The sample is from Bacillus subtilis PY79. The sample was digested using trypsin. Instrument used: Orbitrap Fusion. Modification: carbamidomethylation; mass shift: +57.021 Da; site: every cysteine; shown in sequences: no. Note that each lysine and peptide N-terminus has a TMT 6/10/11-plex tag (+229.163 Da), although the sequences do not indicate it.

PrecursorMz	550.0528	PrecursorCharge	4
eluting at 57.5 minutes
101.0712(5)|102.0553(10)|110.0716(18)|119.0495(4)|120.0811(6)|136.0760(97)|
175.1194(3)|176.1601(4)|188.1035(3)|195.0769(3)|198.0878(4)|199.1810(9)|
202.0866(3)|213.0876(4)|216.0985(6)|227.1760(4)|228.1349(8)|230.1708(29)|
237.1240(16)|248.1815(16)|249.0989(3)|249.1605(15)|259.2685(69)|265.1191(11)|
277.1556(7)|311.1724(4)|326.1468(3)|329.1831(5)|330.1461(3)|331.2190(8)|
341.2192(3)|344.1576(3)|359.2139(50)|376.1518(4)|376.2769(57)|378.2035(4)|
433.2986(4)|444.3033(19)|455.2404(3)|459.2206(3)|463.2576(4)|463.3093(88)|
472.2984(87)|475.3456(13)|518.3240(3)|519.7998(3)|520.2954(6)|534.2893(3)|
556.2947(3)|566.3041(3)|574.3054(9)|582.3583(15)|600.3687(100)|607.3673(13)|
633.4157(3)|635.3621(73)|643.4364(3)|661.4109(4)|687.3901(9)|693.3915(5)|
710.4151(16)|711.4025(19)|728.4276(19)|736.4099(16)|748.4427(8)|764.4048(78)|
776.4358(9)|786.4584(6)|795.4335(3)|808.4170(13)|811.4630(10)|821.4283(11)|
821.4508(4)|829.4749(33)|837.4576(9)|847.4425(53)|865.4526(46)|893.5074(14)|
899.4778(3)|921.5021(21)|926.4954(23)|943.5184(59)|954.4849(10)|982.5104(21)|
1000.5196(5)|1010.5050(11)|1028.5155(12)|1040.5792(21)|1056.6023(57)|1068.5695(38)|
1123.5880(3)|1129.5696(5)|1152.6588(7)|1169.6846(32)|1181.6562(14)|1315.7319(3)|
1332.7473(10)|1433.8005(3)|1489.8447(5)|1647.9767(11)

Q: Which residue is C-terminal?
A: It is lysine (K).

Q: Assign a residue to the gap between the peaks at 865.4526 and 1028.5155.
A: The spacing comes out at 163.0629. That corresponds to tyrosine (Y), residue mass 163.0633.

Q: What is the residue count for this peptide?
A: Residues: 14.

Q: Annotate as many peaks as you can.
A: 376.28 = y1 +K; 463.31 = y2 +S; 600.37 = y3 +H; 728.43 = y4 +Q; 829.47 = y5 +T; 943.52 = y6 +N; 1056.60 = y7 +I; 1169.68 = y8 +I; 1332.75 = y9 +Y; 1433.80 = y10 +T; 359.21 = b1 +E; 472.30 = b2 +I; 635.36 = b3 +Y; 764.40 = b4 +E; 865.45 = b5 +T; 1028.52 = b6 +Y; 582.36 = y3-H2O; 710.42 = y4-H2O; 711.40 = y4-NH3; 811.46 = y5-H2O; 926.50 = y6-NH3; 463.26 = y6-H2O++; 519.80 = y7-H2O++; 520.30 = y7-NH3++; 1152.66 = y8-NH3; 1315.73 = y9-NH3; 847.44 = b5-H2O; 1010.51 = b6-H2O; 1123.59 = b7-H2O; 331.22 = a1; 444.30 = a2; 607.37 = a3; 736.41 = a4; 837.46 = a5; 1000.52 = a6; 188.10 = internal-NT-CO; 198.09 = internal-NT-H2O; 199.18 = internal-II-CO; 216.10 = internal-NT; 227.18 = internal-II; 228.13 = internal-IN; 237.12 = internal-TY-CO; 249.16 = internal-IY-CO; 265.12 = internal-TY; 277.16 = internal-IY; 311.17 = internal-INT-H2O; 326.15 = internal-NTQ-H2O; 329.18 = internal-INT; 341.22 = internal-IIN; 344.16 = internal-NTQ; 378.20 = internal-TYI; 101.07 = immonium Q; 102.06 = immonium E; 110.07 = immonium H; 136.08 = immonium Y; 230.17 = cleaved tag

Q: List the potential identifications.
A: EIYETYIINTQHSK
How sure: almost certain, 99%

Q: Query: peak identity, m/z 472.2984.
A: m/z 472.2984 is identified as b2, representing the first 2 residues (EI), charge 1+.

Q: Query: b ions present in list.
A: b1, b2, b3, b4, b5 and b6.

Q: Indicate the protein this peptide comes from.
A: Uncharacterized protein YurQ (yurQ, O32158), residues 102 to 115.

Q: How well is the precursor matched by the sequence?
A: Referenced to the computed m/z of 550.0531, the error is -0.5 ppm.